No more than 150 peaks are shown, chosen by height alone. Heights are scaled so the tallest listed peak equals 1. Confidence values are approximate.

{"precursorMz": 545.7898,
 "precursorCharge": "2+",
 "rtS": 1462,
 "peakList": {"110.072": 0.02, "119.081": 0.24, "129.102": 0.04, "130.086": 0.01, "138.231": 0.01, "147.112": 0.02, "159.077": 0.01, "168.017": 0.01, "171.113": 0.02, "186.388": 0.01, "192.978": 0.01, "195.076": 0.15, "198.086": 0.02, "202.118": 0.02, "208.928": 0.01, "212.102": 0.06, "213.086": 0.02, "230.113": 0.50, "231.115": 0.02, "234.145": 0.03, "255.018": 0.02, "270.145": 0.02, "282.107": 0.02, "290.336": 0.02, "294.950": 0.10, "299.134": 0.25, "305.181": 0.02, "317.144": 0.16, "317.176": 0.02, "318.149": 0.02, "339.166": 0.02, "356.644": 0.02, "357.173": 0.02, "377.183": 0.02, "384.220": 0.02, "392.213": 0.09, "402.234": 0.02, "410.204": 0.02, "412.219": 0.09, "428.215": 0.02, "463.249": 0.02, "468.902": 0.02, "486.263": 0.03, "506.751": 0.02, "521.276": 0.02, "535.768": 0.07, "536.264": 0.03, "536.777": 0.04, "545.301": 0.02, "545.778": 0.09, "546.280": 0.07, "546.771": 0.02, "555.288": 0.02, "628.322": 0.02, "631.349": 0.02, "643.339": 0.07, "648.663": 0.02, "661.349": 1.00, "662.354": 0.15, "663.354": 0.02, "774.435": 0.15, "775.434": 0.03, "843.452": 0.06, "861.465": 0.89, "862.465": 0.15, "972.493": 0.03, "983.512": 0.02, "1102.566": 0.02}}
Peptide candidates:
  TQSLPTASASK, 99%
Calculated monoisotopic mass: 1089.5666 Da
Precursor mass error: -1.4 ppm
Species: Homo sapiens
Residues whose order the peaks leave open: T1-Q2, P5-T6
Labelled peaks: y7 = 661.35, y9 = 861.47, b2 = 230.11, b3-H2O = 299.13, b3 = 317.14, y7+i = 662.35, y9+i = 862.47, y8 = 774.44, b4-H2O = 412.22, y4 = 392.21, y7-H2O = 643.34, b2-H2O = 212.10, y9-H2O = 843.45, y1-H2O = 129.10, y10-NH3 = 972.49, y10-H2O²⁺ = 486.26, y8+i = 775.43, y2 = 234.15, y7+2i = 663.35, a2 = 202.12, y5 = 463.25, int. PTASA = 428.22, b6 = 628.32, b2-NH3 = 213.09, b3+i = 318.15, b2+i = 231.12, int. PTAS = 357.17, y3 = 305.18, y1 = 147.11, int. PTA = 270.15, y1-NH3 = 130.09, int. AS = 159.08

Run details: The origin of the sample is Homo sapiens. Fragmentation: HCD.